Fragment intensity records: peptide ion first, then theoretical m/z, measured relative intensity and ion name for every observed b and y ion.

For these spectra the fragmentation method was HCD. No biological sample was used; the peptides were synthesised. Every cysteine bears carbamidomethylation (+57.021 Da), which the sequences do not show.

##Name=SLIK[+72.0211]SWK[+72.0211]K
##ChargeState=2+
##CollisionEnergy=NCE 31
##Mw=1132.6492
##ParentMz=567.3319
# m/z;RelativeIntensity;Annotation
147.113;0.32;y1
201.123;0.92;b2
314.207;0.21;b3
347.229;0.34;y2
410.732;0.06;y5++
467.274;0.33;y6++
494.279;0.01;b7++
514.324;0.07;b4
523.816;0.02;y7++
533.308;0.19;y3
601.356;0.02;b5
620.340;0.74;y4
787.435;0.04;b6
820.456;1.00;y5
933.540;0.88;y6
987.551;0.01;b7
1046.625;0.01;y7

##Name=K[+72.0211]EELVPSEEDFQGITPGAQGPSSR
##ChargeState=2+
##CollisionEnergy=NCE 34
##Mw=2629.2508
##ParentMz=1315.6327
# m/z;RelativeIntensity;Annotation
175.119;0.25;y1
330.166;0.75;b2
459.209;1.00;b3
503.257;0.13;y5
572.293;0.35;b4
631.316;0.09;y6
856.427;0.81;y9
957.475;0.47;y10
1127.580;0.24;y12

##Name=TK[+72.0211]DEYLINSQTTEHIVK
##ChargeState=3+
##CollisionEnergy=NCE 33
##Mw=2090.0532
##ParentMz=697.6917
# m/z;RelativeIntensity;Annotation
147.113;0.45;y1
246.181;0.31;y2
302.171;0.65;b2
313.187;0.04;y5++
359.265;0.13;y3
414.235;0.06;y7++
417.198;0.41;b3
496.324;0.42;y4
521.780;0.08;y9++
546.241;0.39;b4
568.777;0.05;b9++
578.801;0.15;y10++
625.367;0.14;y5
635.344;0.05;y11++
709.304;0.46;b5
726.414;0.39;y6
773.417;0.04;y13++
822.388;0.57;b6
827.462;0.81;y7
935.472;0.11;b7
955.521;0.25;y8
1042.553;0.54;y9
1156.596;1.00;y10
1269.680;0.29;y11
1382.764;0.07;y12

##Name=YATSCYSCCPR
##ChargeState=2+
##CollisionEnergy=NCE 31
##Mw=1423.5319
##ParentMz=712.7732
# m/z;RelativeIntensity;Annotation
175.119;0.11;y1
235.108;0.92;b2
272.172;0.29;y2
336.155;0.20;b3
340.136;0.02;y5++
421.668;0.02;y6++
423.187;0.02;b4
432.202;0.19;y3
501.683;0.14;y7++
545.199;0.03;y8++
583.218;0.02;b5
592.233;0.28;y4
595.723;0.01;y9++
631.242;0.01;y10++
679.265;0.88;y5
746.281;0.01;b6
833.313;0.01;b7
842.328;1.00;y6
1002.359;0.63;y7
1089.391;0.70;y8
1153.375;0.01;b9
1190.439;0.55;y9
1261.476;0.12;y10

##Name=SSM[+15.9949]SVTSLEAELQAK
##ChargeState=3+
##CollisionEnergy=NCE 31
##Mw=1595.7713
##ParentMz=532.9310
# m/z;RelativeIntensity;Annotation
147.113;0.26;y1
175.071;0.07;b2
218.150;0.26;y2
230.150;0.01;y4++
322.107;0.08;b3
346.208;0.16;y3
409.139;0.08;b4
451.253;0.02;y8++
459.293;0.41;y4
508.207;0.16;b5
588.335;0.38;y5
594.827;0.01;y11++
609.255;0.05;b6
659.372;1.00;y6
696.287;0.06;b7
788.415;0.61;y7
809.371;0.04;b8
901.499;0.03;y8
938.414;0.03;b9
988.531;0.01;y9
1089.579;0.01;y10
1138.493;0.01;b11

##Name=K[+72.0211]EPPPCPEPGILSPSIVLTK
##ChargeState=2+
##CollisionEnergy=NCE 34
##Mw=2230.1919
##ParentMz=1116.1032
# m/z;RelativeIntensity;Annotation
147.113;0.36;y1
248.160;0.79;y2
330.166;0.23;b2
361.245;0.59;y3
427.219;0.27;b3
460.313;0.42;y4
612.882;0.12;y12++
757.482;0.55;y7
844.514;0.25;y8
957.598;0.18;y9
1224.756;1.00;y12
1387.693;0.13;b12
1450.852;0.79;y14

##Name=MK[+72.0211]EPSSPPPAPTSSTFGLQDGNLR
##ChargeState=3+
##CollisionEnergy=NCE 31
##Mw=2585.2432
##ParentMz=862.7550
# m/z;RelativeIntensity;Annotation
175.119;0.59;y1
288.203;0.15;y2
332.164;0.68;b2
415.192;0.34;b7++
459.267;0.70;y4
461.206;1.00;b3
463.718;0.05;b8++
510.267;0.11;y9++
574.294;0.45;y5
596.289;0.13;b11++
645.291;0.04;b5
647.823;0.20;y12++
698.347;0.05;y13++
702.353;0.68;y6
732.323;0.24;b6
733.845;0.05;b14++
746.873;0.32;y14++
782.392;0.05;y15++
784.369;0.01;b15++
815.437;0.16;y7
829.376;0.12;b7
830.918;0.09;y16++
872.458;0.81;y8
879.444;0.42;y17++
926.429;0.06;b8
927.971;0.32;y18++
1019.527;0.04;y9
1023.482;0.15;b9
1063.529;0.20;y21++
1064.499;0.05;b20++
1093.010;0.05;b21++
1094.519;0.35;b10
1120.575;0.24;y10
1128.051;0.07;y22++
1207.607;0.01;y11
1294.639;0.29;y12
1492.739;0.20;y14
1660.829;0.17;y16